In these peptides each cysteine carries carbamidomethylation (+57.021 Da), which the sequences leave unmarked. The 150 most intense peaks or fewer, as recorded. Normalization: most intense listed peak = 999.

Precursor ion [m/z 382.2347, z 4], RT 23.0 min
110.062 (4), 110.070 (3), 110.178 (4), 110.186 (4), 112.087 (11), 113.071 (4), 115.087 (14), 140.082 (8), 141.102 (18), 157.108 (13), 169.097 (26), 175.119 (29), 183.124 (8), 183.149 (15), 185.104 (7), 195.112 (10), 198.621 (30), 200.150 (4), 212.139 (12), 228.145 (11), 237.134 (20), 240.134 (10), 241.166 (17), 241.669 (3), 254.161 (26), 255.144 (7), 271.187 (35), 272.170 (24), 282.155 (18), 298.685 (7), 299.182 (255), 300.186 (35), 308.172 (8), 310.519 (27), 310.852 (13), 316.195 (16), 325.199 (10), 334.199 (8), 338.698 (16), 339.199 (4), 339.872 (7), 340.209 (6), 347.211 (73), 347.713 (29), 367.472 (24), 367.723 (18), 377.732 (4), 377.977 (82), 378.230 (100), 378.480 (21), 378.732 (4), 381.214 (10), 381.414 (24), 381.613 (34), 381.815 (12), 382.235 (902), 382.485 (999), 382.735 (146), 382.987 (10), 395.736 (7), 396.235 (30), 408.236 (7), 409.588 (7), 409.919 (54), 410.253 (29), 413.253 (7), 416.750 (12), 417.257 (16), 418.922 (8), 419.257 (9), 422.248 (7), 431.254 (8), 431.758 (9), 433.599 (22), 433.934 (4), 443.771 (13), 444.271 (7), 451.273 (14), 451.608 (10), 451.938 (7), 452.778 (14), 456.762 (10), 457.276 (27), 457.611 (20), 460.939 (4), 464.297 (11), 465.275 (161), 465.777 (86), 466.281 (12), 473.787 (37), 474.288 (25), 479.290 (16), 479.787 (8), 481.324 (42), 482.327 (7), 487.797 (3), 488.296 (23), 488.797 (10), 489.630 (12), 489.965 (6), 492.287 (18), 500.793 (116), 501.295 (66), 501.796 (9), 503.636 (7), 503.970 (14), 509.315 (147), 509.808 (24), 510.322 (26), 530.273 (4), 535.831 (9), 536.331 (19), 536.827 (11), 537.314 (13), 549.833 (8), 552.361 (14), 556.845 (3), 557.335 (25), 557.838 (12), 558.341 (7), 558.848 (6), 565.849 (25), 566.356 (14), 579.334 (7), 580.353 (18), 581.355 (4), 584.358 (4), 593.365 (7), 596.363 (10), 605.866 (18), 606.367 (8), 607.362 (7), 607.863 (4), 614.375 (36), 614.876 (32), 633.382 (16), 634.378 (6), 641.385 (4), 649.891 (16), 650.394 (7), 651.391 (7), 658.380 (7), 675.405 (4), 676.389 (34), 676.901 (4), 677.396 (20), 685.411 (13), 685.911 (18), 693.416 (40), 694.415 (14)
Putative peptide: RAAPIAPRPPARPR
Confidence: high, 99%
Other candidates: n/a
Molecular formula: C67H116N26O15
Theoretical neutral mass: 1524.9113 Da
Error: -1.1 ppm
Source protein: Phosphatidylinositol polyphosphate 5-phosphatase type IV (INPP5E, Q9NRR6)
Location: 66-79
Organism: Homo sapiens
Stretches of unproven order: P7-R8, P10-A11
Fragment assignments:
175.119	y1
272.170	y2
596.363	y5
298.685	y5^2
693.416	y6
347.211	y6^2
473.787	y8^2
316.195	y8^3
339.872	y9^3
565.849	y10^2
614.375	y11^2
409.919	y11^3
649.891	y12^2
433.599	y12^3
685.411	y13^2
457.276	y13^3
228.145	b2
299.182	b3
396.235	b4
198.621	b4^2
509.315	b5
580.353	b6
417.257	b8^2
549.833	b11^2
418.922	b12^3
451.273	b13^3
157.108	y1-18
254.161	y2-18
255.144	y2-17
579.334	y5-17
676.389	y6-17
338.698	y6-17^2
416.750	y7-17^2
465.275	y8-17^2
500.793	y9-17^2
557.335	y10-17^2
605.866	y11-17^2
641.385	y12-17^2
676.901	y13-17^2
282.155	b3-17
492.287	b5-17
200.150	a2
271.187	a3
481.324	a5
552.361	a6
377.732	p-18^4
377.977	p-17^4
382.235	p^4
141.102	internal-AP-28
169.097	internal-AP
195.112	internal-PP
240.134	internal-AAP
325.199	internal-APR
422.248	internal-APRP
675.405	internal-PRPPAR
112.087	immonium R-17
300.186	b3 isotope
339.199	y6-17^2 isotope
340.209	y9^3 isotope
347.713	y6^2 isotope
378.230	p-17^4 isotope
378.480	p-17^4 2nd isotope
378.732	p-17^4 3rd isotope
382.485	p^4 isotope
382.735	p^4 2nd isotope
382.987	p^4 3rd isotope
410.253	y11^3 isotope
419.257	b12^3 isotope
433.934	y12^3 isotope
451.608	b13^3 isotope
451.938	b13^3 2nd isotope
457.611	y13^3 isotope
465.777	y8-17^2 isotope
466.281	y8-17^2 2nd isotope
474.288	y8^2 isotope
482.327	a5 isotope
501.295	y9-17^2 isotope
501.796	y9-17^2 2nd isotope
510.322	b5 isotope
557.838	y10-17^2 isotope
558.341	y10-17^2 2nd isotope
566.356	y10^2 isotope
581.355	b6 isotope
606.367	y11-17^2 isotope
614.876	y11^2 isotope
650.394	y12^2 isotope
677.396	y6-17 isotope
685.911	y13^2 isotope
694.415	y6 isotope

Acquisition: The sample was prepared from Homo sapiens. Fragmentation used: HCD.